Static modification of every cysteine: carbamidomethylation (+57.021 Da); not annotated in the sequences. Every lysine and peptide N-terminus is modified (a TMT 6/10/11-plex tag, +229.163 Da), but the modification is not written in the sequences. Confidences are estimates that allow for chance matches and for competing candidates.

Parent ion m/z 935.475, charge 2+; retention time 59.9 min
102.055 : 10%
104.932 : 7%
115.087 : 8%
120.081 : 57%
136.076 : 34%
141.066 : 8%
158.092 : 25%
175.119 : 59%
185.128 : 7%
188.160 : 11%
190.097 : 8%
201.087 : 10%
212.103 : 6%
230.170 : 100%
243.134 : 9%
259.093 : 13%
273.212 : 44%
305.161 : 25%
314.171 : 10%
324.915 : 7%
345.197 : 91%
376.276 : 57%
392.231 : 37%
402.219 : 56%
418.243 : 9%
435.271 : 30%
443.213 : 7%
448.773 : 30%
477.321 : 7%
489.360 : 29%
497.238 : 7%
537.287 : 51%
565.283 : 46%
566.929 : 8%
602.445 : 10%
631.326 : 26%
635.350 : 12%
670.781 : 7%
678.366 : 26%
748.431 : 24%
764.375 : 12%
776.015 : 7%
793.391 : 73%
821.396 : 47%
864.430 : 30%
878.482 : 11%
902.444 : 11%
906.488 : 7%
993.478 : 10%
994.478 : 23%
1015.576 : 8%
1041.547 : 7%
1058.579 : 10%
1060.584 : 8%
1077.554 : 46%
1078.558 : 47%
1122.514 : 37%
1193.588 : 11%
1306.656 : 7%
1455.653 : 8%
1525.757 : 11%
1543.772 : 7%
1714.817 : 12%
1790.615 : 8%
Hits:
#1 DGYIDAEELAEIFR, probability 99%
Theoretical neutral mass: 1868.9359 Da; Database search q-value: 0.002; Organism: Mus musculus
Fragment annotation: 230.17 whole tag, 345.20 b1, 793.39 b5, 175.12 y1, 120.08 Imm-F, 402.22 b2, 537.29 a3, 1078.56 y9 M+1, 1077.55 y9, 565.28 b3, 1122.51 b8, 136.08 Imm-Y, 435.27 y3, 864.43 b6, 678.37 b4, 158.09 y1-NH3, 305.16 y2-NH3, 748.43 y6, 259.09 int. EE, 635.35 y5, 1525.76 y13, 201.09 int. AE, 102.06 Imm-E, 314.17 int. ELA, 993.48 b7, 418.24 y3-NH3, 243.13 int. EL, 443.21 int. AEEL, 185.13 int. LA

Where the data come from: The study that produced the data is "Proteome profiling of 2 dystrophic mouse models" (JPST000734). The biological material was derived from Mus musculus. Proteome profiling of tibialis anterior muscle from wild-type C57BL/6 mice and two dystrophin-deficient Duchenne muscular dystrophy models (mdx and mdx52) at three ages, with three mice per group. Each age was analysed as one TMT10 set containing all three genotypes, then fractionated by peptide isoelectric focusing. Digestion protease: trypsin. Spectra were recorded on Q Exactive using HCD fragmentation.